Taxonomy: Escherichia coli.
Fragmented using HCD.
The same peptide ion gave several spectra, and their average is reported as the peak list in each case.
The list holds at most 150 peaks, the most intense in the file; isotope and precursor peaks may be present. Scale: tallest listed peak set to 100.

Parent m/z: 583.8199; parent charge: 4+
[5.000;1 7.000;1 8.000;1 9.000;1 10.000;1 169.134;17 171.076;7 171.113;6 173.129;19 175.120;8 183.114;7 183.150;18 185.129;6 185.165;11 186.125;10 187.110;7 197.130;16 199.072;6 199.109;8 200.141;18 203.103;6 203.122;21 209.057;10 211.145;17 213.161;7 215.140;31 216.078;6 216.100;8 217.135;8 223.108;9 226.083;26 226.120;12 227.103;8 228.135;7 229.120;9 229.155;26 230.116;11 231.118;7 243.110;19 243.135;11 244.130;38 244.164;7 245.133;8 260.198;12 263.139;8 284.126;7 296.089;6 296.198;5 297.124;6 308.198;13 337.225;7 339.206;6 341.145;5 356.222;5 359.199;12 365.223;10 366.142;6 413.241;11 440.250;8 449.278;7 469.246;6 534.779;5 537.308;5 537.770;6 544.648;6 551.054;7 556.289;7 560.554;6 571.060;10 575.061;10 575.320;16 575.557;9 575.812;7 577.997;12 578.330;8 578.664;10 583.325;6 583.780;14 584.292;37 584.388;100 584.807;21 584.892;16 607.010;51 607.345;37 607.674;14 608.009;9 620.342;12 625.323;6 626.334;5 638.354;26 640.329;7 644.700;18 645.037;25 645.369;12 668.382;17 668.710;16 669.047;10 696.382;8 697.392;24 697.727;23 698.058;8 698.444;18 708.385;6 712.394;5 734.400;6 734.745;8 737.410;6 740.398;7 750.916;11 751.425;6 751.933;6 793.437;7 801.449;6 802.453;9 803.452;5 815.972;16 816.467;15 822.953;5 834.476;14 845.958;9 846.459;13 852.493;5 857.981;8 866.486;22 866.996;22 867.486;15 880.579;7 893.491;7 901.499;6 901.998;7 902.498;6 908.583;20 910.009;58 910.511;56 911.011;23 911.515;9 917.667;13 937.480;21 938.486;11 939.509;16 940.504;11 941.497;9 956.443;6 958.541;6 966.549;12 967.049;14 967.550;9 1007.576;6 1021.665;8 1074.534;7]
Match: NQSALSTSIERLSSGLRINSAK [90%]
Modified residues: none
Share of listed intensity explained: 36%
Residues whose order the peaks leave open: N1-Q2, S8-K22
Fragment annotation: y15 2+ 815.972, y16 2+ +T 866.486, y16 3+ 577.997, y17 2+ +S 910.009, y17 3+ 607.010, y18 2+ +L 966.549, y18 3+ 644.700, y19 3+ +A 668.382, y20 3+ +S 697.392, b2 +NQ 243.110, y2-H2O 200.141, y16-NH3 2+ 857.981, y17-NH3 2+ 901.499, b2-NH3 226.083, internal SALS 359.199, y16 3+ M+1 578.330, y16 3+ M+2 578.664, y17 3+ M+1 607.345, y17 3+ M+2 607.674, y17 3+ M+3 608.009, y18 3+ M+1 645.037, y18 3+ M+2 645.369, y19 3+ M+1 668.710, y19 3+ M+2 669.047, y20 3+ M+1 697.727, y20 3+ M+2 698.058, y15 2+ M+1 816.467, y16 2+ M+1 866.996, y16 2+ M+2 867.486, y17-NH3 2+ M+1 901.998, y17-NH3 2+ M+2 902.498, y17 2+ M+1 910.511, y17 2+ M+2 911.011, y17 2+ M+3 911.515, y18 2+ M+1 967.049, y18 2+ M+2 967.550